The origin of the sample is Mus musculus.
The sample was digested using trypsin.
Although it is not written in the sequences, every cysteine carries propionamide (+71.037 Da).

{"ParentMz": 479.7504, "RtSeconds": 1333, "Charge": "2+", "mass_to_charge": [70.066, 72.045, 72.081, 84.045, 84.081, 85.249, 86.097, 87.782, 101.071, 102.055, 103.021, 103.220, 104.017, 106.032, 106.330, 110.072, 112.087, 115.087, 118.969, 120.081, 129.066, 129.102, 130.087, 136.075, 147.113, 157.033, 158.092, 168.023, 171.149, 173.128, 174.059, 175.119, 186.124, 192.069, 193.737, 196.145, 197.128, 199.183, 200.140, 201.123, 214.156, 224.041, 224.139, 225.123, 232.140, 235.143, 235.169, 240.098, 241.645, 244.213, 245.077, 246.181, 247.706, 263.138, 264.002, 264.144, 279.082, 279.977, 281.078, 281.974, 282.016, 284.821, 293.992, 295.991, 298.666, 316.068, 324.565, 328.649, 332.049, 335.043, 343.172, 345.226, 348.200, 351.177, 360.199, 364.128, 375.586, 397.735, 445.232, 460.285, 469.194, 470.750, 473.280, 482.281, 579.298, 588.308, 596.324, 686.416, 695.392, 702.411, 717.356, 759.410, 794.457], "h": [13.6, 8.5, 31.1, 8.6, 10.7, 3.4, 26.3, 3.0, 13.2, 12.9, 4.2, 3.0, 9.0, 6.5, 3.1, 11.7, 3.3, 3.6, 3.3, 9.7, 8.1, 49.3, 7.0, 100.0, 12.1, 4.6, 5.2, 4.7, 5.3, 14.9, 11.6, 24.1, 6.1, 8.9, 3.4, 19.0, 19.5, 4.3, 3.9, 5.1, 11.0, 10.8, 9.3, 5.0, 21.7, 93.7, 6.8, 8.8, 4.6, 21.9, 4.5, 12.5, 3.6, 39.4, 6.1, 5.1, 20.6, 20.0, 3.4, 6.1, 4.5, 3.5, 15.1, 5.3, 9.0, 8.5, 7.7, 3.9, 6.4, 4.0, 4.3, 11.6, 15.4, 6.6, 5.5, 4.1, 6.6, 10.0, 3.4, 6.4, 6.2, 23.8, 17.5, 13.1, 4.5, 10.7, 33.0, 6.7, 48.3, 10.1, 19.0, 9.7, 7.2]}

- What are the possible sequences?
  QIEDLQGR (99%)

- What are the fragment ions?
  86.10,L/I immonium
175.12,y1
470.75,p-H2O++
232.14,y2
717.36,y6
473.28,y4
101.07,a1
102.06,E immonium
214.16,a2
588.31,y5
224.14,b2-H2O
84.05,E-H2O immonium
469.19,b4-NH3
360.20,y3
158.09,y1-NH3
225.12,b2-NH3
343.17,y3-NH3
112.09,R-NH3 immonium
Likely also present: YVVNHLGR (2+, m/z 479.27): b2 263.14, y3 345.23, y4 482.28, y5 596.32, y6 695.39, y7 794.46